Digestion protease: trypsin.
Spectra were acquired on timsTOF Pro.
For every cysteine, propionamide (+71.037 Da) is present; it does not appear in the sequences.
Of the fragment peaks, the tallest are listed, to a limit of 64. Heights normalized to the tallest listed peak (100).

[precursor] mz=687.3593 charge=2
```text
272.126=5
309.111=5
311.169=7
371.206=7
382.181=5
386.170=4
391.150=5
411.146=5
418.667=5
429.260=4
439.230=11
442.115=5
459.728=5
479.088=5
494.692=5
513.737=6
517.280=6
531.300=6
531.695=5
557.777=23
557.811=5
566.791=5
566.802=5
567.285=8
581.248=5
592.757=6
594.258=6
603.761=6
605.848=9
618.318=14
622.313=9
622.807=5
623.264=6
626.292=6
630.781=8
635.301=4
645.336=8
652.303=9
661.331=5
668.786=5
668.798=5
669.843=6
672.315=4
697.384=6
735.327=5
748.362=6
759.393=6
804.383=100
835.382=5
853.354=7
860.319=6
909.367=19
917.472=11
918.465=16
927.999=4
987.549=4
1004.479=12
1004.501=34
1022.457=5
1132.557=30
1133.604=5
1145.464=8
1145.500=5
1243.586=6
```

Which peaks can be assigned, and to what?
b4-18 439.230; y4 517.280; y10-18(2+) 557.777; y10(2+) 566.791; y5 618.318; y7 804.383; y8 917.472; y9 1004.501; y10 1132.557; y11-17 1243.586

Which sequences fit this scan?
LQQSIGETNVER (confident)